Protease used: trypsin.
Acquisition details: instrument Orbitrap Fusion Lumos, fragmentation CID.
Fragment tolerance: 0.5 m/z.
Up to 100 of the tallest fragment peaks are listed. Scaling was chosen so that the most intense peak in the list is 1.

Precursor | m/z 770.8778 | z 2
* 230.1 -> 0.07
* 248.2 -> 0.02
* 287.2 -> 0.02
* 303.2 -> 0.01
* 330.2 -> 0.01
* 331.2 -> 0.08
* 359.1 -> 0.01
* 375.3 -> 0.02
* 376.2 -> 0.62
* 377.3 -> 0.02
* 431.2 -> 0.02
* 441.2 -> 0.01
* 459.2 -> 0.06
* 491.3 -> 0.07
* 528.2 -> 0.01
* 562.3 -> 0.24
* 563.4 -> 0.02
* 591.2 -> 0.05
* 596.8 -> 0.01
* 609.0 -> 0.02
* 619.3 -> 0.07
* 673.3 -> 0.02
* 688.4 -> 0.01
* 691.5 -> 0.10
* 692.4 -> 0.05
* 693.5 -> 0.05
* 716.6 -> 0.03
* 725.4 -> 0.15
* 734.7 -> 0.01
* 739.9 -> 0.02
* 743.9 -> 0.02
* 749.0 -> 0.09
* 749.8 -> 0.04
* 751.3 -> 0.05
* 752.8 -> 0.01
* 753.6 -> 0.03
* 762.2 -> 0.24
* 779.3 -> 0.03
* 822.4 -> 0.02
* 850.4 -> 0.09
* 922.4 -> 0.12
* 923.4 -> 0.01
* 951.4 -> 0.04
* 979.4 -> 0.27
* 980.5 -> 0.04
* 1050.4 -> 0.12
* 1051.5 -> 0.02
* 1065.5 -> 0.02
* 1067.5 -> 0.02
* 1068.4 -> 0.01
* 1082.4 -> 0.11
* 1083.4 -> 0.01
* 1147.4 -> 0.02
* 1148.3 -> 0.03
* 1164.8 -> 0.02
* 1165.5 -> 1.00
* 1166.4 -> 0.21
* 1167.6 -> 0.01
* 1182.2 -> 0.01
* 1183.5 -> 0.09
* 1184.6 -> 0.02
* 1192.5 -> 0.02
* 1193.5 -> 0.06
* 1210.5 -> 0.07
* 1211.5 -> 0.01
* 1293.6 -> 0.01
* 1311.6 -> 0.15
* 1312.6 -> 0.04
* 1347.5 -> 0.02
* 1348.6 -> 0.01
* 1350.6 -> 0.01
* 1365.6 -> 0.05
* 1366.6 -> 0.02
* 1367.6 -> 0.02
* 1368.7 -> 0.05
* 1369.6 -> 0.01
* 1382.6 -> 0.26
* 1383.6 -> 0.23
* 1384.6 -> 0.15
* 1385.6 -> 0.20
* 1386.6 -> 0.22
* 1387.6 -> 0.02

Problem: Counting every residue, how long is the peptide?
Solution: 9 amino acid residues.

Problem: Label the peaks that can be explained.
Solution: b1 at 331.2; y1 at 376.2; y1 isotope at 377.3; b2 at 459.2; y2 at 491.3; y3 at 562.3; y3 isotope at 563.4; a3 at 591.2; b3 at 619.3; y4-H2O at 673.3; y4 at 691.5; y4 isotope at 692.4; a4 at 751.3; b4 at 779.3; a5 at 822.4; b5 at 850.4; y6 at 922.4; y6 isotope at 923.4; a6 at 951.4; b6 at 979.4; b6 isotope at 980.5; b7 at 1050.4; b7 isotope at 1051.5; y7 at 1082.4; y7 isotope at 1083.4; b8-H2O at 1147.4; b8 at 1165.5; b8 isotope at 1166.4; y8-NH3 at 1193.5; y8 at 1210.5; y8 isotope at 1211.5

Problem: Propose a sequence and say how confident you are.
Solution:
- (tmt)-TQC(cam)C(cam)AEADK(tmt) (0.99)